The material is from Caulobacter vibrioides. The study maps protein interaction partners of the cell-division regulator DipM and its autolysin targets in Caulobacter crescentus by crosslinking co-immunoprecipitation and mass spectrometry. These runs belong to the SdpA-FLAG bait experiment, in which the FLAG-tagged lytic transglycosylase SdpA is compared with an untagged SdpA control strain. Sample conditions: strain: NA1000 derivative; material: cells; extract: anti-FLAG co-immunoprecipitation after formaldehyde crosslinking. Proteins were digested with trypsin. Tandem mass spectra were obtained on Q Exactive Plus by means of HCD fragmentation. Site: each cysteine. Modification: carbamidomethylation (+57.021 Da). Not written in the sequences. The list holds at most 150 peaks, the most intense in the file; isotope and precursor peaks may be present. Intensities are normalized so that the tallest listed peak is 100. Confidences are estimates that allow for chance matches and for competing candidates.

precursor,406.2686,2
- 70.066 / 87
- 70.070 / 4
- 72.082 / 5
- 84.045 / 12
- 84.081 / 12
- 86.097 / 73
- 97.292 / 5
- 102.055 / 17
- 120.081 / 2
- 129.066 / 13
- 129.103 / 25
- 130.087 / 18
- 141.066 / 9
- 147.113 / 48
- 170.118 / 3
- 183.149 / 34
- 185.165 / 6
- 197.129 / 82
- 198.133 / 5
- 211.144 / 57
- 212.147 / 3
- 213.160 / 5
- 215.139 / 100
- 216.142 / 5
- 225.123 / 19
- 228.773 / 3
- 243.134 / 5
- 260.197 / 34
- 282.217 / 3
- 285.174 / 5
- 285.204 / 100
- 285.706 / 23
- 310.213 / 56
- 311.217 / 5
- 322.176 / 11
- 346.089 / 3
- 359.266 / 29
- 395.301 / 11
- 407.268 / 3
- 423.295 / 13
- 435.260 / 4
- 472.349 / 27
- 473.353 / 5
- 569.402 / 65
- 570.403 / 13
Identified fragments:
m/z 147.113: y1
m/z 260.197: y2
m/z 359.266: y3
m/z 472.349: y4
m/z 569.402: y5
m/z 285.204: y5^2
m/z 243.134: b2
m/z 129.103: y1-H2O
m/z 130.087: y1-NH3
m/z 225.123: b2-H2O
m/z 322.176: b3-H2O
m/z 435.260: b4-H2O
m/z 102.055: a1
m/z 215.139: a2
m/z 183.149: LP-CO internal
m/z 185.165: LV-CO internal
m/z 211.144: LP internal
m/z 213.160: LV internal
m/z 310.213: PLV internal
m/z 423.295: LPLV internal
m/z 70.066: Imm-P
m/z 72.082: Imm-V
m/z 84.045: Imm-E-H2O
m/z 84.081: Imm-K-NH3
m/z 86.097: Imm-L/I
m/z 212.147: LP internal iso1
m/z 216.142: a2 iso1
m/z 285.706: y5^2 iso1
m/z 311.217: PLV internal iso1
m/z 473.353: y4 iso1
m/z 570.403: y5 iso1
Possible peptides:
  ELPLVIK (very high, 99%)
Calculated monoisotopic mass: 810.5215 Da
Precursor error: +1.4 ppm
Explained intensity: 86%
Bond coverage: 5 of 6
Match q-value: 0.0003
Neutral mass: 810.523 Da
Order not shown by the fragments: E1-L2